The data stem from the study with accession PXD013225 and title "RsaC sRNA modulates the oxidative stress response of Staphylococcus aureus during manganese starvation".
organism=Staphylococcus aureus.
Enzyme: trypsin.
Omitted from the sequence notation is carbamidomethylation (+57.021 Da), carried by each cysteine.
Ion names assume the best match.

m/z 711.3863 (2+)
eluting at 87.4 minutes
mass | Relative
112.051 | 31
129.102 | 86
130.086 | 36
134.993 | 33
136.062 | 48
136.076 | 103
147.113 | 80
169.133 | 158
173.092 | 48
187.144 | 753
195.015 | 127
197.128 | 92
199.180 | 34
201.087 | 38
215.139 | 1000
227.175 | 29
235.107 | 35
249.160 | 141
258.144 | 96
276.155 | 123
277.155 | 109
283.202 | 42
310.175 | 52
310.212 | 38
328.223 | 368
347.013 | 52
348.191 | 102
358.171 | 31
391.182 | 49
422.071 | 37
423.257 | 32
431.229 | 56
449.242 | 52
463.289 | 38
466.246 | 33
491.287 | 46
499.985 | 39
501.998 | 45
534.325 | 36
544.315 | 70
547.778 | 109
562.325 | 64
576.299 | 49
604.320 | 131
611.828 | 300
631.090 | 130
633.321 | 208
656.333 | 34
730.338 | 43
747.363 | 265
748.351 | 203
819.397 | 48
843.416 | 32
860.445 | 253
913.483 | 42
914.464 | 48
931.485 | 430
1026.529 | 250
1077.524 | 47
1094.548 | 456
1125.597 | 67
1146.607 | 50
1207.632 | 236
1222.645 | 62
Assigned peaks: 147.113 is y(1) +K, 276.155 is y(2) +E, 391.182 is y(3) +D, 576.299 is y(5) +GK, 633.321 is y(6) +G, 747.363 is y(7) +N, 860.445 is y(8) +I, 931.485 is y(9) +A, 466.246 is y(9)²⁺, 1094.548 is y(10) +Y, 547.778 is y(10)²⁺, 1207.632 is y(11) +L, 604.320 is y(11)²⁺, 215.139 is b(2) +TL, 328.223 is b(3) +L, 491.287 is b(4) +Y, 562.325 is b(5) +A, 1146.607 is b(11), 129.102 is y(1)-H2O, 130.086 is y(1)-NH3, 258.144 is y(2)-H2O, 730.338 is y(7)-NH3, 843.416 is y(8)-NH3, 913.483 is y(9)-H2O, 914.464 is y(9)-NH3, 1077.524 is y(10)-NH3, 197.128 is b(2)-H2O, 310.212 is b(3)-H2O, 544.315 is b(5)-H2O, 187.144 is a(2), 463.289 is a(4), 199.180 is LL-CO internal, 227.175 is LL internal, 235.107 is YA internal, 249.160 is LY-CO internal, 277.155 is LY internal, 348.191 is LYA internal, 358.171 is GGKD internal, 136.076 is immonium Y
Call: TLLYAINGGKDEK
Estimated confidence: almost certain
Modifications: none
Error: +1.3 ppm
Matched intensity: 75%
Bonds covered: 10 of 12
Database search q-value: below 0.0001
Source protein: Formate acetyltransferase (pflB, Q99WZ7)
Location: 436-448
Taxon: Staphylococcus aureus
Precursor neutral mass: 1420.758 Da
Order taken from the database: T1-L2, G9-K10